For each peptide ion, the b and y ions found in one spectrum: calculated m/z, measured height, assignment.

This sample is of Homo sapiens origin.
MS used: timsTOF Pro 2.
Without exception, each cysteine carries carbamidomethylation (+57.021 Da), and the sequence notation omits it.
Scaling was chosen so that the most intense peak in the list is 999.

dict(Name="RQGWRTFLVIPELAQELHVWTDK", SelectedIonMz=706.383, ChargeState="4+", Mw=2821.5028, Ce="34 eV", mz=[262.140, 363.187, 393.201, 393.212, 449.743, 514.264, 523.288, 549.267, 572.822, 578.293, 629.364, 648.335, 670.354, 677.891, 742.412, 783.402, 785.394, 785.417, 798.954, 834.473, 889.478, 898.478, 898.502, 963.023, 1019.554, 1019.565, 1027.521, 1070.078, 1144.637, 1155.579, 1226.616], y=[325, 535, 658, 489, 999, 611, 249, 675, 691, 379, 451, 278, 346, 392, 506, 421, 303, 303, 493, 455, 89, 371, 299, 379, 400, 358, 46, 215, 274, 341, 320], ann=["y2", "y3", "y6++", "b6++", "y7++", "y8++", "b8++", "y4", "b9++", "y9++", "b10++", "y5", "y11++", "b11++", "b12++", "y13++", "y6", "b6", "b13++", "b14++", "y15++", "y7", "b15++", "b16++", "y17++", "b17++", "y8", "y18++", "b9", "y9", "y10"])

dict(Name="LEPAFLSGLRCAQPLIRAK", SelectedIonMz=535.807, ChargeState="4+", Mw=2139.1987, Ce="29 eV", mz=[487.335, 600.419, 671.376, 691.906, 697.472, 722.374, 735.422, 758.408, 791.964, 865.498, 901.017, 928.514], y=[489, 999, 105, 601, 559, 280, 803, 880, 789, 594, 608, 426], ann=["y4", "y5", "b6", "y12++", "y6", "b13++", "y13++", "b7", "y14++", "y15++", "y16++", "b9"])

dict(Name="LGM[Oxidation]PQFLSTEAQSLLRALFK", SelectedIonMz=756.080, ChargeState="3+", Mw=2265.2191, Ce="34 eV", mz=[294.181, 318.148, 543.260, 690.328, 788.956, 862.491, 947.604, 975.046, 1077.075, 1146.699], y=[999, 842, 704, 176, 691, 452, 440, 986, 465, 396], ann=["y2", "b3", "b5", "b6", "y14++", "y15++", "y8", "y17++", "y19++", "y10"])

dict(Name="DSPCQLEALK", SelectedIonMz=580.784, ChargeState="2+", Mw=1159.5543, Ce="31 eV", mz=[260.197, 331.234, 460.277, 573.361, 701.292, 701.419, 830.335, 861.450, 901.372, 958.503], y=[617, 396, 621, 347, 437, 558, 149, 999, 283, 684], ann=["y2", "y3", "y4", "y5", "b6", "y6", "b7", "y7", "b8", "y8"])